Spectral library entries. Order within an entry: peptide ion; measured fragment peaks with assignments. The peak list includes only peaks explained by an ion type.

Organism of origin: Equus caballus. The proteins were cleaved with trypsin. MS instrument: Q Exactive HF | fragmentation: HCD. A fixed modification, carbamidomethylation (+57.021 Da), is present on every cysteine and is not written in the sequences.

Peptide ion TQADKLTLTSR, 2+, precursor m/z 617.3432
MZ = 1004.573; int = 100; id = y9
MZ = 933.538; int = 44; id = y8
MZ = 818.511; int = 46; id = y7
MZ = 690.414; int = 75; id = y6
MZ = 577.330; int = 68; id = y5
MZ = 558.308; int = 19; id = y10-NH3²⁺
MZ = 557.813; int = 14; id = y10-H2O²⁺
MZ = 502.791; int = 12; id = y9²⁺
MZ = 476.282; int = 18; id = y4
MZ = 416.176; int = 9; id = b4
MZ = 363.199; int = 14; id = y3
MZ = 301.150; int = 17; id = b3
MZ = 230.113; int = 86; id = b2
MZ = 213.086; int = 10; id = b2-NH3
MZ = 212.103; int = 11; id = b2-H2O
MZ = 175.119; int = 99; id = y1
MZ = 158.092; int = 23; id = y1-NH3
MZ = 157.109; int = 14; id = y1-H2O
MZ = 112.087; int = 11; id = Imm-R-NH3
MZ = 101.071; int = 15; id = Imm-Q
Confidence: high